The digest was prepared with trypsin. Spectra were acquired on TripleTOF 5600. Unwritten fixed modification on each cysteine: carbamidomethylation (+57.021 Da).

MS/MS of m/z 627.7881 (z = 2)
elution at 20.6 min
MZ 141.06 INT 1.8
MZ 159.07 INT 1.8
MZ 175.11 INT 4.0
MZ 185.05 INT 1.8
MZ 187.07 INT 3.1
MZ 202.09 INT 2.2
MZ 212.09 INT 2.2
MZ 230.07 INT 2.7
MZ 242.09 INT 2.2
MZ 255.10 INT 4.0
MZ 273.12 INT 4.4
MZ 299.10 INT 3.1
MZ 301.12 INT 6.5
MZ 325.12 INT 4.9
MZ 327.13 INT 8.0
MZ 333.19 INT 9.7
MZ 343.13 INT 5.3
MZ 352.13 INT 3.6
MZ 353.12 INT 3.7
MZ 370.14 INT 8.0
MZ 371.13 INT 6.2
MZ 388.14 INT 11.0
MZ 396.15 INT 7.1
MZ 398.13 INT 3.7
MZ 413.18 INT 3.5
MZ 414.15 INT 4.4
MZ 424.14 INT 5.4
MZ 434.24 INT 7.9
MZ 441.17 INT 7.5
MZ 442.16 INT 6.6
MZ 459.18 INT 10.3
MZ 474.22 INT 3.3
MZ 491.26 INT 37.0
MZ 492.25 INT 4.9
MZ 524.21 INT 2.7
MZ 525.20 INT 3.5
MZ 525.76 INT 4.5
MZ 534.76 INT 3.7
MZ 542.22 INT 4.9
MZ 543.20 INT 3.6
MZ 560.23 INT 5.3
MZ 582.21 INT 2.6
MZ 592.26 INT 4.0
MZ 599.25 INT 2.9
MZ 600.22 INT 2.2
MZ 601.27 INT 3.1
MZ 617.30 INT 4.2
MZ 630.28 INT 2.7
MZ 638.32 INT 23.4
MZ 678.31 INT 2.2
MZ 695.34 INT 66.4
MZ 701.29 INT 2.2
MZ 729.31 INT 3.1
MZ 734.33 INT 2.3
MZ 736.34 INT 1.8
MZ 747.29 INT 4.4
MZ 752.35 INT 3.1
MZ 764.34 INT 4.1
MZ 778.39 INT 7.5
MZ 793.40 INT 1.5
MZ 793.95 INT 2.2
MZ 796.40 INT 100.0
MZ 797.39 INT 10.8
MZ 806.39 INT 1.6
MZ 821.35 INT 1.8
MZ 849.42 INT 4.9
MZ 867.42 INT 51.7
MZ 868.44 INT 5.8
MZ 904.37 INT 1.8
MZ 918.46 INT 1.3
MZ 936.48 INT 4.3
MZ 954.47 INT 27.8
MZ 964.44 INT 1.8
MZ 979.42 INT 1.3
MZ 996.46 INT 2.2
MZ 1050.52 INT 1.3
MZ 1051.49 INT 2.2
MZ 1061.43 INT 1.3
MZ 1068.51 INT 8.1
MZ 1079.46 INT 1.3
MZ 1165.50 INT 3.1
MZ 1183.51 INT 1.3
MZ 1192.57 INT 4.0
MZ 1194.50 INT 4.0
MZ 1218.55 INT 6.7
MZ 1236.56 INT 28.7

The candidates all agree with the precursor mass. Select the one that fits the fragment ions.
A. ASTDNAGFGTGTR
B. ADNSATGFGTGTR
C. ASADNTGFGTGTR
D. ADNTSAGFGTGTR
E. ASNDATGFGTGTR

B, which is ADNSATGFGTGTR. A count of matched b and y ions gives 9 for A, 18 for B, 11 for C, 14 for D and 14 for E.

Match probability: 99%
Annotation:
187.07	b2
273.12	a3
301.12	b3
333.19	y3
370.14	b4-H2O
388.14	b4
434.24	y4
441.17	b5-H2O
442.16	b5-NH3
459.18	b5
474.22	y5-NH3
491.26	y5
525.76	y11-H2O++
534.76	y11++
542.22	b6-H2O
543.20	b6-NH3
560.23	b6
599.25	b7-H2O
600.22	b7-NH3
638.32	y6
678.31	y7-NH3
695.34	y7
747.29	b8-NH3
778.39	y8-H2O
796.40	y8
821.35	b9
849.42	y9-H2O
867.42	y9
904.37	b10-H2O
954.47	y10
979.42	b11
1051.49	y11-NH3
1068.51	y11
1165.50	y12-H2O
1183.51	y12